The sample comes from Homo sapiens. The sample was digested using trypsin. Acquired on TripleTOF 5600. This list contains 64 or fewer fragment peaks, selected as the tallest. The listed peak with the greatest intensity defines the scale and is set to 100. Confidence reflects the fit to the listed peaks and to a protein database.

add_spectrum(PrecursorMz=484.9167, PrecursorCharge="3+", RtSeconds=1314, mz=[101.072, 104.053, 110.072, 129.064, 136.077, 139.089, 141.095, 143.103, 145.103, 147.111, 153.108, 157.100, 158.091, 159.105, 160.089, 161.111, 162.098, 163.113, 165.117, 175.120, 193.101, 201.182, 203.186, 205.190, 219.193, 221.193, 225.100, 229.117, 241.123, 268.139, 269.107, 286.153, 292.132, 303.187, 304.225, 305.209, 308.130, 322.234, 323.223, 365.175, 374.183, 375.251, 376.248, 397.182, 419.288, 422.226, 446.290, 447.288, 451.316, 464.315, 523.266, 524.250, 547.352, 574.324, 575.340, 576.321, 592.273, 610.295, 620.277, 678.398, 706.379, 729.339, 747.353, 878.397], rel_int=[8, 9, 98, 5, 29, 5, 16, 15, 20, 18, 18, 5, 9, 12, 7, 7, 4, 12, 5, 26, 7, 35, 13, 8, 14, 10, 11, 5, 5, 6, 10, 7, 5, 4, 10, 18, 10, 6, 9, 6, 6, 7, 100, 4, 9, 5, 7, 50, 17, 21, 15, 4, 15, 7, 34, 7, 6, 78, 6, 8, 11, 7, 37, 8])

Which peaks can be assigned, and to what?
175.120 (y1), 523.266 (y4), 610.295 (y5), 747.353 (y6), 374.183 (y6++), 878.397 (y7), 376.248 (b1), 447.288 (b2), 575.340 (b3), 706.379 (b4), 422.226 (b5++), 158.091 (y1-NH3), 286.153 (y2-NH3), 592.273 (y5-H2O), 729.339 (y6-H2O), 365.175 (y6-H2O++), 419.288 (a2), 547.352 (a3), 225.100 (HS internal), 269.107 (MH internal), 292.132 (YQ internal), 101.072 (immonium Q), 104.053 (immonium M), 110.072 (immonium H), 136.077 (immonium Y)

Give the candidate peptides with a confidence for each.
1. [iTRAQ8plex]-AAQMHSGYQR 99%

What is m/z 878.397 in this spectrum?
Peak at m/z 878.397, assigned y7: the last 7 residues (MHSGYQR), charge 1+.